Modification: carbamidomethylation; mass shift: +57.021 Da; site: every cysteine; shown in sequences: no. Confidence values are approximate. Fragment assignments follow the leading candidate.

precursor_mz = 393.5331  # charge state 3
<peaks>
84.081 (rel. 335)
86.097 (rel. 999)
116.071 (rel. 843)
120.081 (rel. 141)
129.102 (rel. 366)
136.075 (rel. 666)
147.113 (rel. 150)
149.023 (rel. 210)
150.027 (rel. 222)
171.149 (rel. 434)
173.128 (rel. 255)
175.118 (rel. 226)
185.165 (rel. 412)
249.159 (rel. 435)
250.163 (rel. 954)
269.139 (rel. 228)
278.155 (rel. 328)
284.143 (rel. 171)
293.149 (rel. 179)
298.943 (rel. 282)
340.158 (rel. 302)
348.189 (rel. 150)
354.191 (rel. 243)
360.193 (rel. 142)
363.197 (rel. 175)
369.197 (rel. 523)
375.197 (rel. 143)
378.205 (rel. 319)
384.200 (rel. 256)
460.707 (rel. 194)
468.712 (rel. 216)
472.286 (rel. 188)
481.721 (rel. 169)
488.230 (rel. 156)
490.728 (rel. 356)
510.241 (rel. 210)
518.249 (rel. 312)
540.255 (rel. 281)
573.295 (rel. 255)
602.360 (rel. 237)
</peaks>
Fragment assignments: y1 = 175.118; y4 = 472.286; y8^2 = 490.728; y9^2 = 540.255; y8-H2O^2 = 481.721; a2 = 171.149; imm(L/I) = 86.097
Call: VVLENNPTVR, carrying a calcium ion in place of two protons (+37.947 Da) at an undetermined site (0.40)
Measured neutral mass: 1177.577 Da

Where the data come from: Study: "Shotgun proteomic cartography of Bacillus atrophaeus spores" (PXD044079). Material from Bacillus atrophaeus ATCC 9372 was analysed. Sample details: strain: ATCC 9372; material: spores; extract: SDS-PAGE single band, trypsin digest. The digestion used trypsin. Source instrument: Q Exactive HF.